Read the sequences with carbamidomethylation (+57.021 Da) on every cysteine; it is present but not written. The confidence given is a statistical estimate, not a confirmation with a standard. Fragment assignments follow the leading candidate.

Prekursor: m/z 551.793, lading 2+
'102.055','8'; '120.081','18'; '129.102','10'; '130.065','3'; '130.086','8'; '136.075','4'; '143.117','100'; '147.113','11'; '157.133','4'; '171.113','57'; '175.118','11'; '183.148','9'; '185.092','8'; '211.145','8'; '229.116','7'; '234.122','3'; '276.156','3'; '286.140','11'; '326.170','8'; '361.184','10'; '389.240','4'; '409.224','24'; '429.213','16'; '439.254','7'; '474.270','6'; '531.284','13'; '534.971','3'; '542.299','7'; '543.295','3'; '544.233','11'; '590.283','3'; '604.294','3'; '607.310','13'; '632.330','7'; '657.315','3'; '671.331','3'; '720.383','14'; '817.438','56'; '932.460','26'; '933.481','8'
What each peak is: {"147.11": "y1", "276.16": "y2", "389.24": "y3", "607.31": "y4", "720.38": "y5", "817.44": "y6", "409.22": "y6^2+", "932.46": "y7", "171.11": "b2", "286.14": "b3", "129.10": "y1-H2O", "130.09": "y1-NH3", "590.28": "y4-NH3", "143.12": "a2", "183.15": "internal PL-CO", "211.15": "internal PL", "229.12": "internal LD", "326.17": "internal LDP", "429.21": "internal PLW(+31.99)", "439.25": "internal LDPL", "542.30": "internal PLW(+31.99)I", "102.06": "E immonium"}
Potential peptides:
* GLDPLW(+31.99)IEK	90%
Molecular formula: C51H79N11O16
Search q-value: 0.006
Measured neutral mass: 1101.571 Da

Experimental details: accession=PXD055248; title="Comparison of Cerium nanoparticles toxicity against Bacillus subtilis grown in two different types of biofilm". The sample comes from Bacillus subtilis. The study compares the proteome of Bacillus subtilis grown in two biofilm modes, pellicle biofilm and swarming, and the bacterial response to cerium oxide and SiO2 nanoparticles at high and low concentrations in each mode. Shotgun proteomics was used to find differences linked to growth mode, such as sporulation, and to nanoparticle exposure, such as iron homeostasis. Conditions of this sample: strain: NCIB3610. The protease used was trypsin. The experiment used Q Exactive as its mass spectrometer.